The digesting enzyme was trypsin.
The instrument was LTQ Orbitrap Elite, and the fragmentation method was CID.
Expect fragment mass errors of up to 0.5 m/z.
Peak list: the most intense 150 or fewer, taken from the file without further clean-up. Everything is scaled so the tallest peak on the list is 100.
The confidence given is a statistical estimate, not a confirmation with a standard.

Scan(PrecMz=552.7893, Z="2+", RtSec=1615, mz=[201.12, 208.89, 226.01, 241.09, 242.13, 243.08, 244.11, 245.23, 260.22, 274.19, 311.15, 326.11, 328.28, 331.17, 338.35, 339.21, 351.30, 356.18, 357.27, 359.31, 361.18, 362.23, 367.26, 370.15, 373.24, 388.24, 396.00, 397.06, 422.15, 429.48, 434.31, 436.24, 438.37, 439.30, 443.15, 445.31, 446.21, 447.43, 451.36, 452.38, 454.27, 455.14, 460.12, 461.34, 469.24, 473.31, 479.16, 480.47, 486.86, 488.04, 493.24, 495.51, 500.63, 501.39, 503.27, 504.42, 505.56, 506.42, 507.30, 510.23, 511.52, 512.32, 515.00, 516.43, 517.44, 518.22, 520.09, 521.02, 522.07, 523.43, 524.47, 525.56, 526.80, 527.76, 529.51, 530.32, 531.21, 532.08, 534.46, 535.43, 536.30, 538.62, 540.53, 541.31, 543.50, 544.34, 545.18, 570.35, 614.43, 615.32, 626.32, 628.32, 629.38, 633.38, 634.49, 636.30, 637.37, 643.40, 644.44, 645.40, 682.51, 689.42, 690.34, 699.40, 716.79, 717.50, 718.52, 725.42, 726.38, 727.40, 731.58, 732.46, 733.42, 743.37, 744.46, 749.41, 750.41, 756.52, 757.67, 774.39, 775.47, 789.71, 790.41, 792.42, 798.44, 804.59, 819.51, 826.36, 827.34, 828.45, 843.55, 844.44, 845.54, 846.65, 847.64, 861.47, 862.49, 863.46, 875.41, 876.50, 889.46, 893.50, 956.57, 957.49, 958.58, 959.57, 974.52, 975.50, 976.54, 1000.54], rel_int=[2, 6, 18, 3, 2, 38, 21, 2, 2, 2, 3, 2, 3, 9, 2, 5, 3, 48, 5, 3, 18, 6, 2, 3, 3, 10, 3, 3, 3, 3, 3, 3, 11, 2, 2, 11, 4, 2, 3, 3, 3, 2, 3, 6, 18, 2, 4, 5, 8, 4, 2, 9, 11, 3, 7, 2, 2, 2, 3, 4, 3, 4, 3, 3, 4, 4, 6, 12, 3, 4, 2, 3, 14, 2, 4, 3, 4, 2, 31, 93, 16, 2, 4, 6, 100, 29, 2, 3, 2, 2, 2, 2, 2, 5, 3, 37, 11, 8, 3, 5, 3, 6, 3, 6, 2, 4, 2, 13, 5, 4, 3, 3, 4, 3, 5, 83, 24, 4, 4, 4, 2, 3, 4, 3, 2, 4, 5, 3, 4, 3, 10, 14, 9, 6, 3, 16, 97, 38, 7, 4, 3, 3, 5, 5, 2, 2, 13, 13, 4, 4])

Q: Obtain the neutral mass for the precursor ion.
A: The value is 1103.564 Da, the product of (m/z − 1.00728) and 2.

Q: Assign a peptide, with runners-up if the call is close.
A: NQILTM(ox)GSPK
Confidence: 99%
Other possibilities: -

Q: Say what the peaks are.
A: 543.50 precursor-18^2+, 862.49 y8, 535.43 y5, 749.41 y7, 356.18 b3, 863.46 y8 isotope, 243.08 b2, 636.30 y6, 750.41 y7 isotope, 244.11 y2, 469.24 b4, 226.01 b2-17, 536.30 y5 isotope, 861.47 b8, 844.44 y8-18 or b8-17, 637.37 y6 isotope, 388.24 y4, 331.17 y3, 339.21 b3-17, 357.27 b3 isotope, 774.39 b7, 570.35 b5, 451.36 b4-18, 775.47 b7 isotope

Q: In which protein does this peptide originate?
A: CDP-glycerol--glycerophosphate glycerophosphotransferase (KRQ00_001455, A0A9P3YP21), residues 266 to 275; number of other genes with the same peptide: 1.

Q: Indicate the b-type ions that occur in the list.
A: b2, b3, b4, b5, b7 and b8.

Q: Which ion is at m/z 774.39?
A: The peak at m/z 774.39 is the ion b7, which here means the first 7 residues (NQILTMG), charge 1+.

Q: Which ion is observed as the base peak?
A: m/z 543.50: precursor-18^2+, the whole peptide after loss of water.